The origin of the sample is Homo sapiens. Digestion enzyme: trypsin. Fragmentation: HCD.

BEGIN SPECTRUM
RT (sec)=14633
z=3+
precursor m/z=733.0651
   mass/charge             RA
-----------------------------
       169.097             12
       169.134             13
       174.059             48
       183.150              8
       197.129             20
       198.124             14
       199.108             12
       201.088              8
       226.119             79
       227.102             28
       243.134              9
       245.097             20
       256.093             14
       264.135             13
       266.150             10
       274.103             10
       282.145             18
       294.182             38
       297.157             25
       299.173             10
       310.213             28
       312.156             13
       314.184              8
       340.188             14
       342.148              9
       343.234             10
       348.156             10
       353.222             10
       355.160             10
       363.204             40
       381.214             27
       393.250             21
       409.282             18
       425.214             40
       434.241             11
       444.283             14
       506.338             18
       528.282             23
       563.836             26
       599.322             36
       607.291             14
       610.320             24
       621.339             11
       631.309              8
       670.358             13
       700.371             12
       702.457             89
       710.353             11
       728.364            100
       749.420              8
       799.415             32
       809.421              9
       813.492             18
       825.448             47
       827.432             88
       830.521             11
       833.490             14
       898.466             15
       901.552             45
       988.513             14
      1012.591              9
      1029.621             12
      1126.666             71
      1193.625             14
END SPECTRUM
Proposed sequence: (ac)-MAPPSVFAEVPQAQPVLVFK (confident)
Formula: C104H161N23O27S; Monoisotopic mass: 2196.1653 Da; Cleavages seen: 11 of 19; Source protein: Aspartate aminotransferase, cytoplasmic (GOT1, P17174); Location: 1-20; Organism: Homo sapiens; Observed mass: 2196.173 Da
Ion assignments: 294.182 is y(2) +FK | 393.250 is y(3) +V | 197.129 is y(3)^2 | 506.338 is y(4) +L | 702.457 is y(6) +PV | 830.521 is y(7) +Q | 901.552 is y(8) +A | 1029.621 is y(9) +Q | 1126.666 is y(10) +P | 563.836 is y(10)^2 | 174.059 is b(1) +(ac)-M | 245.097 is b(2) +A | 342.148 is b(3) +P | 813.492 is y(7)-NH3 | 1012.591 is y(9)-NH3 | 607.291 is b(6)-H2O | 264.135 is int. PPS-H2O | 266.150 is int. APP | 282.145 is int. PPS | 297.157 is int. PQA | 310.213 is int. PVL | 348.156 is int. FAE | 381.214 is int. PPSV | 409.282 is int. PVLV | 425.214 is int. PQAQ | 528.282 is int. PPSVF | 599.322 is int. PPSVFA | 621.339 is int. PQAQPV | 631.309 is int. PSVFAE